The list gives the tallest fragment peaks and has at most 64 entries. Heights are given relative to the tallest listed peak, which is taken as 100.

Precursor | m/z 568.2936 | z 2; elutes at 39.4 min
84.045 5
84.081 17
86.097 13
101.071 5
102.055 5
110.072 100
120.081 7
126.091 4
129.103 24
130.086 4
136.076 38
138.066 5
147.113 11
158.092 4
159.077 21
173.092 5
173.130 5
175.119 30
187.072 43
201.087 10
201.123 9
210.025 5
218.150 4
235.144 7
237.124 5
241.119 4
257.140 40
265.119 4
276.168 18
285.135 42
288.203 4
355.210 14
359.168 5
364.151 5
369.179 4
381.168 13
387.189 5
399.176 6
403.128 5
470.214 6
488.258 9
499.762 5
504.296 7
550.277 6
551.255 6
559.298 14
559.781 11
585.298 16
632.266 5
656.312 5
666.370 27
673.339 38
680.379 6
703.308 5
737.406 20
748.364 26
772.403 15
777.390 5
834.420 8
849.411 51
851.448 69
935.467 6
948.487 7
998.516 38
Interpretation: HFNAPSH(cam)IR
Est. probability: 70%
Neutral mass: 1134.573 Da
Marked peaks: y1+ +R at 175.119, y2+ +I at 288.203, y5+ +PSH(cam) at 666.370, y6+ +A at 737.406, y7+ +N at 851.448, y8+ +F at 998.516, y8++ at 499.762, b2+ +HF at 285.135, b3+ +N at 399.176, b4+ +A at 470.214, y1-NH3+ at 158.092, y7-NH3+ at 834.420, b3-H2O+ at 381.168, a2+ at 257.140, prec-NH3++ at 559.781, L/I immonium at 86.097, H immonium at 110.072, F immonium at 120.081

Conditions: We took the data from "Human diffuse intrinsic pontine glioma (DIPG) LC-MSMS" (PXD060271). Source species: Homo sapiens. Proteins were subjected to digestion with trypsin. These are HCD spectra acquired on Q Exactive HF.